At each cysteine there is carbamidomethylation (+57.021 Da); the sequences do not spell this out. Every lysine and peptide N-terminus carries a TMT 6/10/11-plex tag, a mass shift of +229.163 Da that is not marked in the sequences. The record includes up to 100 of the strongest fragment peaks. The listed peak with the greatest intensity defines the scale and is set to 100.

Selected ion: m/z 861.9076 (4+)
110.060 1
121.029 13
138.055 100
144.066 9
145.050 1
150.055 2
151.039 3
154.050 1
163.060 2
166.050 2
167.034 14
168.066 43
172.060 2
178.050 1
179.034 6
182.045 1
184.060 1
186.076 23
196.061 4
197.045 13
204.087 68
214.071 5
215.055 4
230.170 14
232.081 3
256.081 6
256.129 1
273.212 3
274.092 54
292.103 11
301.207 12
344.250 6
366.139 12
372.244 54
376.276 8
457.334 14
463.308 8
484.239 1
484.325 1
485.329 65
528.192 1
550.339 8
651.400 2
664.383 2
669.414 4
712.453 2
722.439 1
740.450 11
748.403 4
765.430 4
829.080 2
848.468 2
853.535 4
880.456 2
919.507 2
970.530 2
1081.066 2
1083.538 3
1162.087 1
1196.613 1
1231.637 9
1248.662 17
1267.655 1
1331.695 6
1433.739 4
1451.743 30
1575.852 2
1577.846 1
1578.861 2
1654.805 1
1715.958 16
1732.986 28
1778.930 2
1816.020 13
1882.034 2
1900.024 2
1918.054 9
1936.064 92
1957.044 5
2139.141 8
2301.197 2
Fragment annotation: 376.276 (y1 +K); 463.308 (y2 +S); 550.339 (y3 +S); 664.383 (y4 +N); 765.430 (y5 +T); 880.456 (y6 +D); 1248.662 (y10); 301.207 (b1 +A); 372.244 (b2 +A); 485.329 (b3 +I); 669.414 (b5 +PS); 740.450 (b6 +A); 853.535 (b7 +L); 748.403 (y5-17); 1231.637 (y10-17); 651.400 (b5-18); 722.439 (b6-18); 273.212 (a1); 344.250 (a2); 457.334 (a3); 712.453 (a6); 138.055 (ox HexNAc fragment); 144.066 (ox HexNAc fragment); 168.066 (ox HexNAc-2H2O); 186.076 (ox HexNAc-H2O); 204.087 (ox HexNAc); 274.092 (ox NeuAc-H2O); 292.103 (ox NeuAc); 366.139 (ox HexHexNAc); 528.192 (ox Hex2HexNAc); 1732.986 (Y0); 1936.064 (Y1); 2139.141 (Y2); 2301.197 (Y3); 256.129 (internal PSA); 484.239 (internal PSALD); 230.170 (cleaved tag)
Peptide call: AAIPSALDTN(HexNAc3Hex5NeuAc1)SSK as its M+1 isotope
Match confidence: fairly high
Not ruled out: none in contention
Chemical formula: C134[13C]8H237N21[15N]2O73; Calculated monoisotopic mass: 3442.5749 Da; Matched intensity: 78%; Cleavages seen: 11 of 12; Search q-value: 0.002; Stretches of unproven order: P4-S5

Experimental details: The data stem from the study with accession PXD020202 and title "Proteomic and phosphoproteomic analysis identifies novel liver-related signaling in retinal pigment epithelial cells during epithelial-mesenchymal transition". The sample under study is from Homo sapiens. The sample: strain: hiPSC-derived retinal pigment epithelium (from IMR-90 fibroblast iPSCs); material: cells. Digestion enzyme: trypsin. For these measurements the instrument was Q Exactive. The software merged each recognised isotope cluster into one peak at charge 1.